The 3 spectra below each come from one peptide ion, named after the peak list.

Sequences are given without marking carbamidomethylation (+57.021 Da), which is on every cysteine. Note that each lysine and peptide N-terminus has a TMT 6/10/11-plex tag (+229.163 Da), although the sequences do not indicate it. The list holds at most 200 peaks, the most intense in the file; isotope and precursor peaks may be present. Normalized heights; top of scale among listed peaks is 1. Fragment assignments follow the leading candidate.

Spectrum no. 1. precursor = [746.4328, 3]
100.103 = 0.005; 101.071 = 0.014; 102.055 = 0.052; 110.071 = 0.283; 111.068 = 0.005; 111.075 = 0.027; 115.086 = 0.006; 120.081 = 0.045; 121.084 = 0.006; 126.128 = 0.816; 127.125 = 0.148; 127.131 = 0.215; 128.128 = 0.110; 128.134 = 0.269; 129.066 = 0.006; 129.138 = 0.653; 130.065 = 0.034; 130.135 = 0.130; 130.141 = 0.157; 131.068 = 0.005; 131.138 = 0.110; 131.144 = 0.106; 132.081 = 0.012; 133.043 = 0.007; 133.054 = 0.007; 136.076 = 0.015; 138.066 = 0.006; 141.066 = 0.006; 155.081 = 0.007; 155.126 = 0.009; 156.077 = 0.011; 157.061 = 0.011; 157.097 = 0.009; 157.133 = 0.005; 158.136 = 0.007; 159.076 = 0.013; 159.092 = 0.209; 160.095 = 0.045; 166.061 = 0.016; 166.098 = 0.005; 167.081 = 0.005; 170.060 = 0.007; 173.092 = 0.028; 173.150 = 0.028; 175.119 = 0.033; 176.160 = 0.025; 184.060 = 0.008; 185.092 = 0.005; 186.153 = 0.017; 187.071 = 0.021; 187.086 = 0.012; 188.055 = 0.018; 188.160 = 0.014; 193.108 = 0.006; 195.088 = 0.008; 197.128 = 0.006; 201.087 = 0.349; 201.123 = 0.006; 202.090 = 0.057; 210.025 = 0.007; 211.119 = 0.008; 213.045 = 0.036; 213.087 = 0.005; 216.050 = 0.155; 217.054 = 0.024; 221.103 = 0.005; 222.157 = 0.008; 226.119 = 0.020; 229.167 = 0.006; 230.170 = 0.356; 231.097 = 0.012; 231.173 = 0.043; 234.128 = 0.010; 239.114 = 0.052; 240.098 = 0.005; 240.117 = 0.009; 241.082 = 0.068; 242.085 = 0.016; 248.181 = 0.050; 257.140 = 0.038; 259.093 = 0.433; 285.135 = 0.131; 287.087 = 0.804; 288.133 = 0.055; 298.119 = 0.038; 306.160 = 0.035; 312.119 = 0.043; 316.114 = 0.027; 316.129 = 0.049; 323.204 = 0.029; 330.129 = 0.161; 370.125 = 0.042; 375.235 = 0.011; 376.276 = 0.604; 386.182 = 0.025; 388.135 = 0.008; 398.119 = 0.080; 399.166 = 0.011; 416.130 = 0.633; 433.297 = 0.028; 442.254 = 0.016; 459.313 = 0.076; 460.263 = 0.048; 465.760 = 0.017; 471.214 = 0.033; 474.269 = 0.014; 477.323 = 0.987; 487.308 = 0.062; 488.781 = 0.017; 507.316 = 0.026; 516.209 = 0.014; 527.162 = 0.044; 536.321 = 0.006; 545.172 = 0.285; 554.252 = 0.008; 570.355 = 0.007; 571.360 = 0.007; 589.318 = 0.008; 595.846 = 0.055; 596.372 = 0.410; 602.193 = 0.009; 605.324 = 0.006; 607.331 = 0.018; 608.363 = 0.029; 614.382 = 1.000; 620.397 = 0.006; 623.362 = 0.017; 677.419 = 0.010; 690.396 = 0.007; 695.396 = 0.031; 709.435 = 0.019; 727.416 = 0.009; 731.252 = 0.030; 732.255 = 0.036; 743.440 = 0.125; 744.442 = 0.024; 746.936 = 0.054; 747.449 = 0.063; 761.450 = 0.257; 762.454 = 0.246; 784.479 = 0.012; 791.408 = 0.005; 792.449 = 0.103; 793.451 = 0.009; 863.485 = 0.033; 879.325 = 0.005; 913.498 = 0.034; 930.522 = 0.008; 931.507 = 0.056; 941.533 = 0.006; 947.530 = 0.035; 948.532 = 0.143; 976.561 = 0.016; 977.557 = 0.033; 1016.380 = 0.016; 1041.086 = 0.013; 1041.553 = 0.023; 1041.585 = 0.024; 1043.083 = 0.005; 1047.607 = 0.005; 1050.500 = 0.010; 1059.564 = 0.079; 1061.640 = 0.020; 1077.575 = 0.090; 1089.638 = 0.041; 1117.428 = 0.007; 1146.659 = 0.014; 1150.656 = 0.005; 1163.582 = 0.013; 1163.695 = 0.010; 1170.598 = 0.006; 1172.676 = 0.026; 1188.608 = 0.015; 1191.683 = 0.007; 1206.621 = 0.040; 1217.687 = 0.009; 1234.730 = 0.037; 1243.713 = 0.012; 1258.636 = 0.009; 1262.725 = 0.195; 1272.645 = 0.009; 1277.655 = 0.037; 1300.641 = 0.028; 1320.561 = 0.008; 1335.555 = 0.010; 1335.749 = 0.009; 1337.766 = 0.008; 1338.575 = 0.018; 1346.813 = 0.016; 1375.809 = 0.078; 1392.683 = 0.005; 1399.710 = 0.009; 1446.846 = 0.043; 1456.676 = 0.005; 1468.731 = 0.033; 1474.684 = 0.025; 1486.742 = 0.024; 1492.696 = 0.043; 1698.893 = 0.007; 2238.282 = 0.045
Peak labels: 614.382 b(3), 126.128 reporter ion, 129.138 reporter ion, 376.276 y(1), 596.372 b(3)-H2O, 230.170 cleaved tag, 128.134 reporter ion, 127.131 reporter ion, 130.141 reporter ion, 127.125 reporter ion, 130.135 reporter ion, 131.138 reporter ion, 128.128 reporter ion, 131.144 reporter ion, 931.507 b(14) 2+, 102.055 E immonium, 231.173 cleaved tag iso1, 1089.638 b(7), 977.557 y(6)-NH3, 695.396 y(10) 2+, 488.781 b(6) 2+, 976.561 y(6)-H2O, 136.076 Y immonium, 1146.659 b(8), 101.071 Q immonium, 1243.713 b(9), 536.321 b(7)-H2O 2+
Shortlist:
  LRDYAQLGPRYEVAK (fairly high)
Monoisotopic mass: 2236.2734 Da
Mass error: +1.4 ppm
Explained intensity: 38%
Order not fixed by the main ion series: L1-D3, Y4-A5, R10-A14

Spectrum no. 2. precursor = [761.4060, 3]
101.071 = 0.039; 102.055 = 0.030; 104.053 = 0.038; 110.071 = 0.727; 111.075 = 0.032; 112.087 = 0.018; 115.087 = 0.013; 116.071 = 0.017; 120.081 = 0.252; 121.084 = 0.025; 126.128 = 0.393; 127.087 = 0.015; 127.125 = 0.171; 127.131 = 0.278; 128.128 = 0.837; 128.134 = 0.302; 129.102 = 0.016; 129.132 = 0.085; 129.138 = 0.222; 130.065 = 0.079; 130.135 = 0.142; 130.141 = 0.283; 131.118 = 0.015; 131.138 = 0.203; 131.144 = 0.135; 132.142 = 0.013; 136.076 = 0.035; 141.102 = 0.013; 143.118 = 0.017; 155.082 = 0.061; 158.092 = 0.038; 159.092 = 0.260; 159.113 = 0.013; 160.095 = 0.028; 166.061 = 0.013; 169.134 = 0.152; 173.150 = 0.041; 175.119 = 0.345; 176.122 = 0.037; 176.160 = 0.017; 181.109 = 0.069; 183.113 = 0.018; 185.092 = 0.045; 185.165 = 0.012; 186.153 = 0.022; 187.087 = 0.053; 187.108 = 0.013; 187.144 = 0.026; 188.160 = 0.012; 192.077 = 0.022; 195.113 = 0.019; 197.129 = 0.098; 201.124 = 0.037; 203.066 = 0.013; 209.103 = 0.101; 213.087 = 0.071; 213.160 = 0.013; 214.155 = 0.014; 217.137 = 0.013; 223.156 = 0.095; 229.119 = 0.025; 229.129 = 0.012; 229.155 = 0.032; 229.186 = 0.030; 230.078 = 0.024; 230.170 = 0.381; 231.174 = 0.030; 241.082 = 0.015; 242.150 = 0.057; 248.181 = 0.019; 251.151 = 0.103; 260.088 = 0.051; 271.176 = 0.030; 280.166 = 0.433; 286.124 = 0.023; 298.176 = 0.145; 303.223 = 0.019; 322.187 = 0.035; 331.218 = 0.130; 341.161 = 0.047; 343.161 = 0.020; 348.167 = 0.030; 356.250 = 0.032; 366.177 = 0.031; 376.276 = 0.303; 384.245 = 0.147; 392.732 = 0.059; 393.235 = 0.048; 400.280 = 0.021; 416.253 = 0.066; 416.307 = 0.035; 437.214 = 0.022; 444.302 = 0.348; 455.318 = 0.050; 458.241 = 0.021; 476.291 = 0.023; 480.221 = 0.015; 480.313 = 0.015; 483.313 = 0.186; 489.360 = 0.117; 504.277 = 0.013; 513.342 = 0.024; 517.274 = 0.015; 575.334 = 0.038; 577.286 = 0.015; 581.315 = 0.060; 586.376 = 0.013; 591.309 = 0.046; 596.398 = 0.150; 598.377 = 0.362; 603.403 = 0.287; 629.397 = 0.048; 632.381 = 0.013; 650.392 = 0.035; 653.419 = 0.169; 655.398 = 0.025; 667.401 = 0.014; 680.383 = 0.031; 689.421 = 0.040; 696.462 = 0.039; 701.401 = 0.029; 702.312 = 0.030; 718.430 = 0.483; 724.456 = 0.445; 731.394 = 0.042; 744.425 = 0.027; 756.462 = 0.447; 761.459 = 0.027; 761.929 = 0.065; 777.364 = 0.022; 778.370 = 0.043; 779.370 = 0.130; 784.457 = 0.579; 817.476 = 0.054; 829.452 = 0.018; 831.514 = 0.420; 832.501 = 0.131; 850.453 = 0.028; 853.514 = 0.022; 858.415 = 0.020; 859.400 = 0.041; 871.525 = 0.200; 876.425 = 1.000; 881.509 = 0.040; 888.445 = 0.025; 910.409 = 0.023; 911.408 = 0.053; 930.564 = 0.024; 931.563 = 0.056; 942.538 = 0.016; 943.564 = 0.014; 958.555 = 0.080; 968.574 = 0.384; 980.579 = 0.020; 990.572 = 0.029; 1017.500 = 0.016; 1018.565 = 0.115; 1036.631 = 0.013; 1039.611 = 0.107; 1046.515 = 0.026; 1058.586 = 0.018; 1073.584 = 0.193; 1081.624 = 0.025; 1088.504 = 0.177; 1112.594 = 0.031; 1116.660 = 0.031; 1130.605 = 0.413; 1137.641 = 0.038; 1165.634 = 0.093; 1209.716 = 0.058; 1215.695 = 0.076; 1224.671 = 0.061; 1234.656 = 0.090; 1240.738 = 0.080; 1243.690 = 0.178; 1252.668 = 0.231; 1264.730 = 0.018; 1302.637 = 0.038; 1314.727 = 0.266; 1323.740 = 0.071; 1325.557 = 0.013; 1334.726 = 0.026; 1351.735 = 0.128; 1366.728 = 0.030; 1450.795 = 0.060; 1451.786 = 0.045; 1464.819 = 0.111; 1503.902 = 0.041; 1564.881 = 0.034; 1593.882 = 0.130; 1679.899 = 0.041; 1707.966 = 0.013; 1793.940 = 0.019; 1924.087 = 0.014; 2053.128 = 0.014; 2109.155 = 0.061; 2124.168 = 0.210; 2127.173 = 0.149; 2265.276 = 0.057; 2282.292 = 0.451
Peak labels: 876.425 y(8), 128.128 reporter ion, 784.457 b(5), 756.462 a(5), 280.166 internal-PVT-H2O, 126.128 reporter ion, 230.170 cleaved tag, 598.377 b(4), 444.302 b(2), 175.119 y(1), 128.134 reporter ion, 130.141 reporter ion, 127.131 reporter ion, 159.092 W immonium, 129.138 reporter ion, 131.138 reporter ion, 1088.504 y(10), 127.125 reporter ion, 298.176 internal-PVT, 130.135 reporter ion, 131.144 reporter ion, 331.218 b(1), 779.370 y(7), 129.132 reporter ion, 341.161 internal-PGW, 591.309 y(5), 859.400 y(8)-NH3, 881.509 b(6), 158.092 y(1)-NH3, 1302.637 y(12), 104.053 M immonium, 176.122 y(1) iso1, 416.307 a(2), 231.174 cleaved tag iso1, 160.095 W immonium iso1, 1081.624 b(8), 286.124 internal-PGM, 853.514 a(6), 980.579 b(7), 858.415 y(8)-H2O, 303.223 a(1), 112.087 R-NH3 immonium, 504.277 y(4), 132.142 reporter ion iso1
Shortlist:
  TLPGWPVTLPDPGMSLTDR (high)
Monoisotopic mass: 2281.1979 Da
Mass error: -0.8 ppm
Explained intensity: 42%
Order not fixed by the main ion series: P3-G4, P10-D11, G13-M14, L16-D18

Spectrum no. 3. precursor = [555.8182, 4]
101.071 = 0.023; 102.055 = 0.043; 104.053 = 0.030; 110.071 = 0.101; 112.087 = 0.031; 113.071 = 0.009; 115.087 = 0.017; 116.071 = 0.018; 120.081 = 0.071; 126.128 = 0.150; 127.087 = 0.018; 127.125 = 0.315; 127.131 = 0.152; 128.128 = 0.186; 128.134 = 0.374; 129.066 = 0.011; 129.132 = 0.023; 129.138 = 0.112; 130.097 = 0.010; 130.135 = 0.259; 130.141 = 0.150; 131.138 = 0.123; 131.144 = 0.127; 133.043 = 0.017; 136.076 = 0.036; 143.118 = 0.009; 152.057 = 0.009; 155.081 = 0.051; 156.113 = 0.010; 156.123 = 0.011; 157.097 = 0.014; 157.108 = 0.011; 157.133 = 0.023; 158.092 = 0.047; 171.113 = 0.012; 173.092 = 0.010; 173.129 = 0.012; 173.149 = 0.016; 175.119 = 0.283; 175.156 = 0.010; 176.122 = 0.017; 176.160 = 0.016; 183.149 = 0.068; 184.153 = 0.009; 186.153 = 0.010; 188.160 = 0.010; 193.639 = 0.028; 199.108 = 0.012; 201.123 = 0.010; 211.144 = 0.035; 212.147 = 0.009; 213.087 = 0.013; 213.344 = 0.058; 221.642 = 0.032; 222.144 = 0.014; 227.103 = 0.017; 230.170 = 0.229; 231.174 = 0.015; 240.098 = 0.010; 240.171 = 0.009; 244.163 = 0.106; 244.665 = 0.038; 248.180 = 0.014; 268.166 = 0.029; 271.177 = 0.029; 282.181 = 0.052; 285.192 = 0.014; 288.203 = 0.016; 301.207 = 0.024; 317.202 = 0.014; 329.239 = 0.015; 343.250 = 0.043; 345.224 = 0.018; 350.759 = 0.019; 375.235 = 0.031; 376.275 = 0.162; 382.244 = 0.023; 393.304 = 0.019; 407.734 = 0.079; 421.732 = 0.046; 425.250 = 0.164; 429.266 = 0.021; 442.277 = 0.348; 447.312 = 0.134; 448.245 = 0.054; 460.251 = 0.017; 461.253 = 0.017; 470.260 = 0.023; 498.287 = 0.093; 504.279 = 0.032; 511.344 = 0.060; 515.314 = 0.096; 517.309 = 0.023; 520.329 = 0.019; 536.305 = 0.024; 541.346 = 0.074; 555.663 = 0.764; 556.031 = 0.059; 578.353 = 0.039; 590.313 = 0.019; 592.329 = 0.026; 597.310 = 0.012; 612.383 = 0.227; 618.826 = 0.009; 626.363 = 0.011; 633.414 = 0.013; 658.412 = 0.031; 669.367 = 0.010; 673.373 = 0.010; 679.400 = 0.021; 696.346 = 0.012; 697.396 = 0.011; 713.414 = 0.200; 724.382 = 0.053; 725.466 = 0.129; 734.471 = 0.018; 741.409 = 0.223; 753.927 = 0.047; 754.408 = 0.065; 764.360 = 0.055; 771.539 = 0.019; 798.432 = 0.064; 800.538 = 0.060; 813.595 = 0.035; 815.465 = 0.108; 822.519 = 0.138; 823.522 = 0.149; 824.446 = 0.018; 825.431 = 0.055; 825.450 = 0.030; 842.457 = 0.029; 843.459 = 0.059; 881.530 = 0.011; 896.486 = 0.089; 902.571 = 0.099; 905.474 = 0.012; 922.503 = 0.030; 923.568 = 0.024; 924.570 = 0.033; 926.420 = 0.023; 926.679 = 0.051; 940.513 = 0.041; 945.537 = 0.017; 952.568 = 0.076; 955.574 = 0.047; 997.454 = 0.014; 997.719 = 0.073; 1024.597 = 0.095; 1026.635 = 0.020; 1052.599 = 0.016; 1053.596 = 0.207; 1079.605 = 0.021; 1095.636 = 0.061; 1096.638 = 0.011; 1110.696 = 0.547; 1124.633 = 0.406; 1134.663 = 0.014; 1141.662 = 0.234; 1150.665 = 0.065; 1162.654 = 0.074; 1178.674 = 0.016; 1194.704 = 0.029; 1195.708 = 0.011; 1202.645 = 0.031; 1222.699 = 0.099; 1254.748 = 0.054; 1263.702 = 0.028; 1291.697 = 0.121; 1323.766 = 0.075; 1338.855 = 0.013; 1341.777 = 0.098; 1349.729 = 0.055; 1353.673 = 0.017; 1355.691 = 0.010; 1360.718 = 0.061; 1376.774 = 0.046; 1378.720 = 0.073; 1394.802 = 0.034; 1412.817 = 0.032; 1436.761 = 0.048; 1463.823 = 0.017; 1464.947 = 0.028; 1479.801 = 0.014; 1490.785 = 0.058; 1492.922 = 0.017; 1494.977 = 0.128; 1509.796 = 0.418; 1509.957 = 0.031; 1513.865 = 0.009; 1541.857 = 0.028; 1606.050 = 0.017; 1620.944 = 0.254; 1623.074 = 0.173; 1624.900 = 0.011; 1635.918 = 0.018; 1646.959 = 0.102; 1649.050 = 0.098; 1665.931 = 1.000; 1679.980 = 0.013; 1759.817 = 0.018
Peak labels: 1124.633 b(6)-NH3, 128.134 reporter ion, 127.125 reporter ion, 130.135 reporter ion, 1141.662 b(6), 230.170 cleaved tag, 128.128 reporter ion, 376.275 y(1), 127.131 reporter ion, 130.141 reporter ion, 126.128 reporter ion, 447.312 y(2), 131.144 reporter ion, 131.138 reporter ion, 129.138 reporter ion, 1341.777 b(8), 1323.766 b(8)-H2O, 800.538 b(3), 1254.748 b(7), 102.055 E immonium, 578.353 y(3), 1394.802 b(9)-H2O, 1412.817 b(9), 104.053 M immonium, 1541.857 b(10), 129.132 reporter ion, 1079.605 y(8), 679.400 y(4), 1026.635 b(5), 329.239 b(1), 231.174 cleaved tag iso1, 1624.900 b(11)-H2O, 1513.865 a(10)
Shortlist:
  VKNPEDLSAETMAK (fairly high)
Monoisotopic mass: 2219.2440 Da
Mass error: -0.1 ppm
Explained intensity: 26%
Order not fixed by the main ion series: K2-N3, P4-E5

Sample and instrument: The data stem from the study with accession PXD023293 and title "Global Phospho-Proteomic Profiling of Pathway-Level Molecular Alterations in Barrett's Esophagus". Sample: Homo sapiens. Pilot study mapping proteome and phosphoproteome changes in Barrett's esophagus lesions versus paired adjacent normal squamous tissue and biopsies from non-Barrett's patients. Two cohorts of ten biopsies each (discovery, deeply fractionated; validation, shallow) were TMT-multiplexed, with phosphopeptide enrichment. Digestion of the proteins employed trypsin. Source instrument: Q Exactive HF-X. Charge deconvolution was applied to those fragments whose charge was readable.